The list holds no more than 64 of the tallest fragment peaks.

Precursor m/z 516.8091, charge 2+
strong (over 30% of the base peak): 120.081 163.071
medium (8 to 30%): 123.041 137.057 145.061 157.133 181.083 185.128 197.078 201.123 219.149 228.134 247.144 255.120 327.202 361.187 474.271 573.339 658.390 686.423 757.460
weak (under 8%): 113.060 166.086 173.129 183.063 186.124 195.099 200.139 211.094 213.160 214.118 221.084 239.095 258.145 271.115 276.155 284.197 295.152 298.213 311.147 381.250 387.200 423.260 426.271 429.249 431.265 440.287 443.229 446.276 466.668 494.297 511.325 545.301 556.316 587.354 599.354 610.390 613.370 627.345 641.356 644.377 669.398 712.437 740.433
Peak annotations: y2 +SG = 163.071 | y3 +L = 276.155 | b2 +FV = 247.144 | b3 +N = 361.187 | b4 +L = 474.271 | b5 +V = 573.339 | b6 +L = 686.423 | b7 +A = 757.460 | y2-H2O = 145.061 | y3-H2O = 258.145 | b5-NH3 = 556.316 | b6-NH3 = 669.398 | b7-NH3 = 740.433 | a2 = 219.149 | a4 = 446.276 | internal LA-CO = 157.133 | internal LS-CO = 173.129 | internal LA = 185.128 | internal VN-CO = 186.124 | internal NL-CO = 200.139 | internal LS = 201.123 | internal LV = 213.160 | internal VN = 214.118 | internal NL = 228.134 | internal VLA = 284.197 | internal LAL = 298.213 | internal VNL = 327.202 | internal VNLV = 426.271 | internal NLVL = 440.287 | imm F = 120.081
Leading candidate: FVNLVLALSG
Assignment confidence: 99%
Alternatives: none found
PTMs: none
Elemental formula: C49H81N11O13
Calculated monoisotopic mass: 1031.6015 Da
Explained intensity: 68%
Backbone bonds with an ion: 7 of 9
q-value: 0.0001
Observed mass: 1031.604 Da
Residues the ladder does not order: F1-V2, S9-G10

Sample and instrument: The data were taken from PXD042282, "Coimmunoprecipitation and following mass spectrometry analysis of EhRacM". Source organism: Entamoeba histolytica HM-1:IMSS. Experimental condition: strain: HM-1:IMSS; material: trophozoites; genotype: HA-EhRacM overexpression; treatment: DSP crosslinking; medium: BIS medium; extract: anti-HA co-immunoprecipitation eluate. The enzyme used for digestion was trypsin. MS/MS acquired on Orbitrap Fusion Lumos.